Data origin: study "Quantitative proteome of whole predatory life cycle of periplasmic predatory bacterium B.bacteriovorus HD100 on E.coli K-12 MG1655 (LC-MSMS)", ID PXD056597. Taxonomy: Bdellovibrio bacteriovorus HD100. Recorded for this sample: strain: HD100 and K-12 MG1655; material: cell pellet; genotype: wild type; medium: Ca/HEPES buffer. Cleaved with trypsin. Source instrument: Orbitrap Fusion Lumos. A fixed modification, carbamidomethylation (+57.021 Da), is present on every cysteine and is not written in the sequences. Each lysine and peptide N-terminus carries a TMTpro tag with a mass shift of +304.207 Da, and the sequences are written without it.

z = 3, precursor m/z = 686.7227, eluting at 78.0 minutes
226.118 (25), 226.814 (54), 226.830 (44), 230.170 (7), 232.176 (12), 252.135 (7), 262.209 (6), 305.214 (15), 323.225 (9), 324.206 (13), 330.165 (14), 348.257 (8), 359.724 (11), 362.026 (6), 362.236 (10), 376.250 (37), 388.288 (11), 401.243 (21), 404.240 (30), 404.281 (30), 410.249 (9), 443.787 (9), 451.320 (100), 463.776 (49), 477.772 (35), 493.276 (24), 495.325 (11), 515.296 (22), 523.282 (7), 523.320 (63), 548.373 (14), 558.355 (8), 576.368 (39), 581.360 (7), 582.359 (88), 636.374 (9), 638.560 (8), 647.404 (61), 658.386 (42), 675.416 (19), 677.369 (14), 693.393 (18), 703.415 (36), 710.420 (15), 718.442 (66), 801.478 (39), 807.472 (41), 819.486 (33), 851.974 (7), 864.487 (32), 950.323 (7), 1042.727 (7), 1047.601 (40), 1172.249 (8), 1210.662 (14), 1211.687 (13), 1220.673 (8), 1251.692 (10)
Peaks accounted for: y1 +K (451.320); y2 +M (582.359); y3 +Q (710.420); y4 +P (807.472); y4++ (404.240); y5 +G (864.487); b1 +V (404.281); b3 +TA (576.368); b4 +A (647.404); b5 +A (718.442); b6 +T (819.486); b8 +LD (1047.601); b10 +FG (1251.692); y3-NH3 (693.393); b3-H2O (558.355); b6-H2O (801.478); a3 (548.373); internal PQ (226.118); internal TLD (330.165); cleaved tag (305.214)
Candidate sequences:
1. VTAAATLDFGPQMK (confidence 0.99)
Mods: only the fixed ones | Molecular formula: C80[13C]14H154N18[15N]4O26S | Monoisotopic mass: 2057.1476 Da | Error: -0.7 ppm | Cleavages seen: 11 of 13 | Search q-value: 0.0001 | Protein match: Cell wall surface anchor family protein (Bd1449, Q6MN16) | Taxon: Bdellovibrio bacteriovorus | Measured neutral mass: 2057.146 Da